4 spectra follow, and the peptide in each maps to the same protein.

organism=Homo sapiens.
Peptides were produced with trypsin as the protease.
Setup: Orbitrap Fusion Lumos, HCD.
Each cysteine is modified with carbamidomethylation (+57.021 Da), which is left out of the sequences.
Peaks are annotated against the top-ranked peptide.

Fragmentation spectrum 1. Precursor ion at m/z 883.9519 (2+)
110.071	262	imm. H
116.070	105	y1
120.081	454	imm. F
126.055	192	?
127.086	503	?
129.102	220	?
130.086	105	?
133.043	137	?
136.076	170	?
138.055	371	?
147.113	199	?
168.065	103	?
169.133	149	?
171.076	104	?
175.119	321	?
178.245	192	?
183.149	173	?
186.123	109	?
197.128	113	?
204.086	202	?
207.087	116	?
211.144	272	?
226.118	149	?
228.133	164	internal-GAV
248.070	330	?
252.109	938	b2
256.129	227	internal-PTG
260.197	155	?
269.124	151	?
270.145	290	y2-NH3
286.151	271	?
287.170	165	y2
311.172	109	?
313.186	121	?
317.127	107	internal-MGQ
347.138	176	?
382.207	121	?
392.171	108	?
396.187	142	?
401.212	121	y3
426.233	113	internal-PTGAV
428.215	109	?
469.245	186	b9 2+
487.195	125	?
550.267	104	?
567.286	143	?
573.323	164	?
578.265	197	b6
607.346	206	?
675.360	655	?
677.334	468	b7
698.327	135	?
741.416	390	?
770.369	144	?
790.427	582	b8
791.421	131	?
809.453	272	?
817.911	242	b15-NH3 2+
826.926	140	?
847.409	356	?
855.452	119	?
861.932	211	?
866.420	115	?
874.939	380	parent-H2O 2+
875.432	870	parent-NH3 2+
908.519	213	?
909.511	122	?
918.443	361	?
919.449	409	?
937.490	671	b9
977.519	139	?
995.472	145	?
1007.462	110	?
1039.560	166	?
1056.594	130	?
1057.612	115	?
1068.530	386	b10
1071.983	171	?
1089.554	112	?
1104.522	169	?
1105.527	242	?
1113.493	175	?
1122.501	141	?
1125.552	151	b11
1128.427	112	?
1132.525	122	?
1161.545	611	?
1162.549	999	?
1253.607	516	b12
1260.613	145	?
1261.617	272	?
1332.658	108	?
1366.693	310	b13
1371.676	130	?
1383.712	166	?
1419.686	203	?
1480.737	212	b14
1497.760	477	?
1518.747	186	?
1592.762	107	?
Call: HNPTGAVLFMGQINK[Carbamyl]P
Est. probability: 90%

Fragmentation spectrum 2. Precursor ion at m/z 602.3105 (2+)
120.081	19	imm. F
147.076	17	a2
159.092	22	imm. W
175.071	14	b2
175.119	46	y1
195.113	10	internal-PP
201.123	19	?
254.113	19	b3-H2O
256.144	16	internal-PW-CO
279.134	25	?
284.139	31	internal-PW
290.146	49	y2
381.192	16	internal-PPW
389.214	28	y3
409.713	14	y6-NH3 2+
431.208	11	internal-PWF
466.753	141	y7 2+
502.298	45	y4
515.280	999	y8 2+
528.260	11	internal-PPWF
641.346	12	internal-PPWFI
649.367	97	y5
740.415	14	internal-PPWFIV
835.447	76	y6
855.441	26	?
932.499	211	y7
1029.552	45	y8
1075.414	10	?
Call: SSPPWFIVDR
Est. probability: 99%

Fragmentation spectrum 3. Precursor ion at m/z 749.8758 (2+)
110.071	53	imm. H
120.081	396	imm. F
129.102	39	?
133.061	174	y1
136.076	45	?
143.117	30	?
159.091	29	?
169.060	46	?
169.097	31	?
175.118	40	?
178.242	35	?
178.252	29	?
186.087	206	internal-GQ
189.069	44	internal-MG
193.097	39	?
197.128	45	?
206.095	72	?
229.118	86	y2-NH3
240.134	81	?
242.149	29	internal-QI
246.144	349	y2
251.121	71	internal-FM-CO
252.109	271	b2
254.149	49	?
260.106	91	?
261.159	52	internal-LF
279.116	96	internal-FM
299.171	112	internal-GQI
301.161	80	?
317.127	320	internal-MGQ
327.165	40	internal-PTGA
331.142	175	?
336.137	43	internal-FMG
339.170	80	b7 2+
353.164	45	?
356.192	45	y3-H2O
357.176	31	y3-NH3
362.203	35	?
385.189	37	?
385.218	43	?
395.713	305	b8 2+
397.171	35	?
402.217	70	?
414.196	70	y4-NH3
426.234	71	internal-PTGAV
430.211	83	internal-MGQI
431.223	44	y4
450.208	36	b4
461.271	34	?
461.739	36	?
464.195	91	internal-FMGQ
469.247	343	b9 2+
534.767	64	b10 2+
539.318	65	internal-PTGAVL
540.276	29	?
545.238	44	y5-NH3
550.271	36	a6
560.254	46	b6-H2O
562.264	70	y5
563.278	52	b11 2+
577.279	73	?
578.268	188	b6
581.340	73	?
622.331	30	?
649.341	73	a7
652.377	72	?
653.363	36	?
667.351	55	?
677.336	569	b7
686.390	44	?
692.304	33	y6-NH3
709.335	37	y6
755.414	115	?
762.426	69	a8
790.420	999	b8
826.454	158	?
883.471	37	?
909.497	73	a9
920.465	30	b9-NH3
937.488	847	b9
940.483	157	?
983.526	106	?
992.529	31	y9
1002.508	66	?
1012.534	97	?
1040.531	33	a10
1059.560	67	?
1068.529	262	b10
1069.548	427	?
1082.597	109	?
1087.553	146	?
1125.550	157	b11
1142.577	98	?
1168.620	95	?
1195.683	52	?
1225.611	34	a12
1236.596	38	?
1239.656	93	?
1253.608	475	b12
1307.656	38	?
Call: HNPTGAVLFMGQIN
Est. probability: 99%

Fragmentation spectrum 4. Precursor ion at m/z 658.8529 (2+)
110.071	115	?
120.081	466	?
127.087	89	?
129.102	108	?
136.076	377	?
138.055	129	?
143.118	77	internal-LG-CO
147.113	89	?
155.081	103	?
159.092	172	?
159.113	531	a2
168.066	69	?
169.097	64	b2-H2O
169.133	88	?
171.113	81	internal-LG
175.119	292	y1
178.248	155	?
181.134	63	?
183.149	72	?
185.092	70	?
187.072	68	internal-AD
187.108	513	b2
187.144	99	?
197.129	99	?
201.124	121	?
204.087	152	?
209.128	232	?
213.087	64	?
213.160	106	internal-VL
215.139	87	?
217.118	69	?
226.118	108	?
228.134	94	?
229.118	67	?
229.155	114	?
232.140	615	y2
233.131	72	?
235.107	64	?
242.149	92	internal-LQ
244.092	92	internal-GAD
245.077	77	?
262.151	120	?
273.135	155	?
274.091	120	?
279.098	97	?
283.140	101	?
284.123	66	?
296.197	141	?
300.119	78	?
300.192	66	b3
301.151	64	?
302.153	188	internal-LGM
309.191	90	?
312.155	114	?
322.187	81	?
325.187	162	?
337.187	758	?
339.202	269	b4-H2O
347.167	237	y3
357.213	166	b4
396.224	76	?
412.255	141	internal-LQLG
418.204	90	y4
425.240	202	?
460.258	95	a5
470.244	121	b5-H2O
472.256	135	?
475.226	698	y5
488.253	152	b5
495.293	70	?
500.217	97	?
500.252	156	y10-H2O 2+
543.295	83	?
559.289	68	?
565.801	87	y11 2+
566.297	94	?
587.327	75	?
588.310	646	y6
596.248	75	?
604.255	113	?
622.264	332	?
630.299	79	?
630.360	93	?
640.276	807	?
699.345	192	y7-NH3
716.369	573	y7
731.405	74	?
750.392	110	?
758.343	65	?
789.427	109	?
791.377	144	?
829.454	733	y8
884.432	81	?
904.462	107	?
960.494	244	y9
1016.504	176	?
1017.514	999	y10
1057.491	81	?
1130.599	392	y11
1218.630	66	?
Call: SVLGMLQLGADGR
Est. probability: 99%

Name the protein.
Glia-derived nexin (SERPINE2, P07093).

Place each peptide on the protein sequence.
SVLGMLQLGADGR (60-72), SSPPWFIVDR (366-375), HNPTGAVLFMGQIN (383-396), HNPTGAVLFMGQINKP (383-398).

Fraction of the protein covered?
They cover 39 of 398 residues (10%).